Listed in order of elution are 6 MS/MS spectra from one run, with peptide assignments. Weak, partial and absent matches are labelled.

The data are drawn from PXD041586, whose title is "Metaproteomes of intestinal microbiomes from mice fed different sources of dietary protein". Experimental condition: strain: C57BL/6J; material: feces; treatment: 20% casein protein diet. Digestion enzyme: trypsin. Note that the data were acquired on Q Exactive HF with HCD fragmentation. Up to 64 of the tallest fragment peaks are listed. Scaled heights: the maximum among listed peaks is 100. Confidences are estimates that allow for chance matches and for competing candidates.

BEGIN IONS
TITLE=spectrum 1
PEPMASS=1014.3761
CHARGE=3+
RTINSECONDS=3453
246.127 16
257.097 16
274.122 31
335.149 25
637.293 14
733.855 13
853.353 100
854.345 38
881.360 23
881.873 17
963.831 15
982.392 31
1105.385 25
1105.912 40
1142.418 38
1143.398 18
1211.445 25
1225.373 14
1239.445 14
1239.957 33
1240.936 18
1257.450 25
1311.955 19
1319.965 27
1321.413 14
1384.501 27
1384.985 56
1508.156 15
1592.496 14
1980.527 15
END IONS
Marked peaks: 246.127 = a2, 274.122 = b2, 335.149 = y2, 853.353 = y6, 982.392 = y7, 1142.418 = y8, 1211.445 = y20 2+, 1239.445 = y9-H2O, 1239.957 = y21 2+, 1257.450 = y9, 1319.965 = y22 2+, 1384.501 = y23 2+
Sequence: LC[Carbamidomethyl]EC[Carbamidomethyl]GPDGQVTC[Carbamidomethyl]QEGADC[Carbamidomethyl]EPYEEC[Carbamidomethyl]R with a sodium ion in place of a proton (+21.982 Da); the site is not settled
Est. probability: 40%
Other possibilities: nothing close
Neutral mass: 3040.106 Da

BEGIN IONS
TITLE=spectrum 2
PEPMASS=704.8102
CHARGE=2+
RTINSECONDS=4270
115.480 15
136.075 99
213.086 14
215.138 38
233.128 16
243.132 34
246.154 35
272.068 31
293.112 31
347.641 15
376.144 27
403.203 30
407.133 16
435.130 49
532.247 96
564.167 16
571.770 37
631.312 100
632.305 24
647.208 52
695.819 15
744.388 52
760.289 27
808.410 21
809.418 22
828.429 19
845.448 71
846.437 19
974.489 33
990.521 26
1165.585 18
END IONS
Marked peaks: 136.075 = Imm-Y, 215.138 = internal TL, 272.068 = b2, 293.112 = internal YE, 403.203 = y3, 407.133 = a3, 435.130 = b3, 532.247 = y4, 564.167 = b4, 631.312 = y5, 647.208 = b5-H2O, 695.819 = p-H2O 2+, 744.388 = y6, 760.289 = b6-H2O, 828.429 = y7-NH3, 845.448 = y7, 974.489 = y8
Sequence: C[Carbamidomethyl]Q[Ammonia-loss]YETLVENNR
Est. probability: 75%
Other possibilities: nothing close
Neutral mass: 1407.606 Da

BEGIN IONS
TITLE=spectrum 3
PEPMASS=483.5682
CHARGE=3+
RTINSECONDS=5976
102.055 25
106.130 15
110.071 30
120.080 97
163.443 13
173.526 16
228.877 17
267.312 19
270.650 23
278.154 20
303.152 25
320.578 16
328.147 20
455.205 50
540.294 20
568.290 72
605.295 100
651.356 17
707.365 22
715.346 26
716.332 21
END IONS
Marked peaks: 102.055 = Imm-E, 110.071 = Imm-H, 120.080 = Imm-F, 278.154 = y2, 303.152 = y5 2+, 328.147 = internal EPT, 455.205 = b4, 540.294 = a5, 568.290 = b5, 605.295 = y5, 651.356 = b6-CH4SO, 716.332 = y6-H2O
Sequence: HLM[Oxidation]GLFEPTEMK
Est. probability: 85%
Other possibilities: nothing close
Bond coverage: 4 of 11
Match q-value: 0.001
Neutral mass: 1447.683 Da
Residues the ladder does not order: H1-G4, F6-E7, P8-E10, M11-K12

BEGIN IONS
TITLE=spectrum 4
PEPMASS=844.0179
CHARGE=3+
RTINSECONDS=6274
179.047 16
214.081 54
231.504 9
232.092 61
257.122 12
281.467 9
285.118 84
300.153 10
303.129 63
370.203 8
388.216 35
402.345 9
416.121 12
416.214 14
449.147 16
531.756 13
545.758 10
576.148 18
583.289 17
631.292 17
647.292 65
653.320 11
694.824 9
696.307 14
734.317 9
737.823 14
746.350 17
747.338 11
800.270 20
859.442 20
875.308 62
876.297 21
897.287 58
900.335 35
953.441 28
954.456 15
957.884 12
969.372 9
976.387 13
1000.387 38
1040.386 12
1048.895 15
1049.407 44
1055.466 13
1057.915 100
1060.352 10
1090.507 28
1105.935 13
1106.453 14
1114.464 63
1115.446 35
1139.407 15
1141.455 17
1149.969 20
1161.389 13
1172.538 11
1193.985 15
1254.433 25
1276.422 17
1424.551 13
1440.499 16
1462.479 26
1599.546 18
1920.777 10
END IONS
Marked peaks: no ion series assigned
Sequence: no reliable match
Neutral mass: 2529.032 Da

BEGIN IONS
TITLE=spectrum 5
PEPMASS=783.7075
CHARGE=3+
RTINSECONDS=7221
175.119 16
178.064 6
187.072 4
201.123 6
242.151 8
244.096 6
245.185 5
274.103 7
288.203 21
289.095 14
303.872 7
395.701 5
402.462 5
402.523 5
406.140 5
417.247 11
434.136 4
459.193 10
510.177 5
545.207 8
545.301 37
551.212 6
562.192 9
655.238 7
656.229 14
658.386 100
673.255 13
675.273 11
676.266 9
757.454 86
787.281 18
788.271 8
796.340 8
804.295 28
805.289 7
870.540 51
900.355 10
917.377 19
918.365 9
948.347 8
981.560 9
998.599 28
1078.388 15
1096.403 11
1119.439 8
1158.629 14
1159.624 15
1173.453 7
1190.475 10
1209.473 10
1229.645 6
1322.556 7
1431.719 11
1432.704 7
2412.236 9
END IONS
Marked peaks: 175.119 = y1, 187.072 = internal DA, 201.123 = internal LS, 242.151 = internal QL, 274.103 = internal SDA, 288.203 = y2, 289.095 = internal C[Carbamidomethyl]Q, 417.247 = y3, 434.136 = internal SDAC[Carbamidomethyl], 545.301 = y4, 655.238 = b5-H2O, 656.229 = b5-NH3, 658.386 = y5, 673.255 = b5, 757.454 = y6, 804.295 = b6, 870.540 = y7, 900.355 = b7-NH3, 917.377 = b7, 981.560 = y8-NH3, 998.599 = y8, 1119.439 = b9, 1158.629 = y9, 1159.624 = y9 isotope, 1173.453 = b10-NH3, 1190.475 = b10, 1431.719 = y12
Sequence: QWDDQMLSDAC[Carbamidomethyl]QLVLQEIR isolated at M+1
Est. probability: 99%
Other possibilities: nothing close
Bond coverage: 13 of 18
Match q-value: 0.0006
Neutral mass: 2348.101 Da (M+1 peak)
Residues the ladder does not order: Q1-Q5, S8-D9

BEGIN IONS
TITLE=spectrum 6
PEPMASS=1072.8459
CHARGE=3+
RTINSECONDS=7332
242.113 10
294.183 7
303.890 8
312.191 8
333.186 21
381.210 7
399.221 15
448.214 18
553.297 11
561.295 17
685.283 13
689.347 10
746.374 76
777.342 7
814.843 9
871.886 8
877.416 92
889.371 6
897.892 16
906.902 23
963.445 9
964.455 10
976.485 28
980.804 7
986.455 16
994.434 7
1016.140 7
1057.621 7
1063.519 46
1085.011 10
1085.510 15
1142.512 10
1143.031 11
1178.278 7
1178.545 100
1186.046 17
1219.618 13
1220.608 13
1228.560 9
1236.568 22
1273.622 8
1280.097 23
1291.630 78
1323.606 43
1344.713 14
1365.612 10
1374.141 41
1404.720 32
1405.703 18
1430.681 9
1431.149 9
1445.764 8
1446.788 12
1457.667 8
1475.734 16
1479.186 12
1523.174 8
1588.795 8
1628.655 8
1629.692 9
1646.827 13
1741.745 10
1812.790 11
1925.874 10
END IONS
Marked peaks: 242.113 = b3-H2O, 312.191 = internal PLT, 333.186 = y3, 399.221 = internal TSPL, 448.214 = y4, 553.297 = b6-H2O, 561.295 = y5, 689.347 = y6, 746.374 = y7, 877.416 = y8, 976.485 = y9, 1063.519 = y10, 1085.011 = y20 2+, 1085.510 = y20 2+ isotope, 1142.512 = y21 2+, 1178.545 = y11, 1186.046 = y22 2+, 1236.568 = y23 2+, 1273.622 = y12-H2O, 1280.097 = y24 2+, 1291.630 = y12, 1323.606 = y25 2+, 1365.612 = y26-NH3 2+, 1374.141 = y26 2+, 1404.720 = y13, 1430.681 = y27 2+, 1475.734 = y14, 1479.186 = y28 2+, 1588.795 = y15, 1628.655 = b16, 1741.745 = b17, 1812.790 = b18, 1925.874 = b19
Sequence: ATSPLTSSTSDSQDLDLAILDSVMGQLDASR + a sodium ion in place of a proton (+21.982 Da) (site open)
Est. probability: 90%
Other possibilities: nothing close
Neutral mass: 3215.516 Da